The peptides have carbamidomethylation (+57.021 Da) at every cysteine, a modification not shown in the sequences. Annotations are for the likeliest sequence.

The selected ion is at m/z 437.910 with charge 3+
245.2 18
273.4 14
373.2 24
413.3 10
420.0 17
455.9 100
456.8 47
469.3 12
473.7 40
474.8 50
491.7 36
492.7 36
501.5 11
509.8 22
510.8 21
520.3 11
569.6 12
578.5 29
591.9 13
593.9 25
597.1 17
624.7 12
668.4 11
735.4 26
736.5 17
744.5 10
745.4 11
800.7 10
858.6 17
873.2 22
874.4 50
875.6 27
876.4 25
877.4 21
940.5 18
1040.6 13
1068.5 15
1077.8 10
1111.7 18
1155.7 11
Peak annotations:
  273.4 z3 +AAK
  578.5 z6 +HPA
  940.5 z9 +FSQ
  1068.5 z10 +Q
  245.2 c2 +KV
  373.2 c3 +Q
  520.3 c4 +F
  735.4 c6 +SQ
  1040.6 c9 +HPA
  1111.7 c10 +A
  591.9 c11++ +A
Rank 1: KVQFSQHPAAAK
Probability correct: 0.99
Other candidates: none in contention
Modifications: none; Elemental formula: C59H94N18O16; Bond coverage: 7 of 11; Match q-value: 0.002; Protein: Peptide-N(4)-(N-acetyl-beta-glucosaminyl)asparagine amidase (Ngly1, Q9JI78); Protein positions: 119-130; Protein's organism: Mus musculus; Precursor neutral mass: 1310.708 Da; Residues the ladder does not order: K1-V2, S5-Q6, H7-A9

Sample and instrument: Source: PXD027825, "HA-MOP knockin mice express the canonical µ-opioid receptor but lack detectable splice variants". Taxonomy: Mus musculus. Sample conditions: material: brain HA immunoprecipitate, HA-MOP gel band; genotype: HA-MOP knock-in (HA-tagged Oprm1); treatment: etonitazene; dose: 30 µg/kg i.p; time: 30 min; extract: anti-HA immunoprecipitation, in-gel tryptic digest. Peptides were produced with trypsin as the protease. The measurements used LTQ Orbitrap Velos as the mass spectrometer and ETD for fragmentation. Fragments were measured at unit resolution, so match them within 0.5 m/z.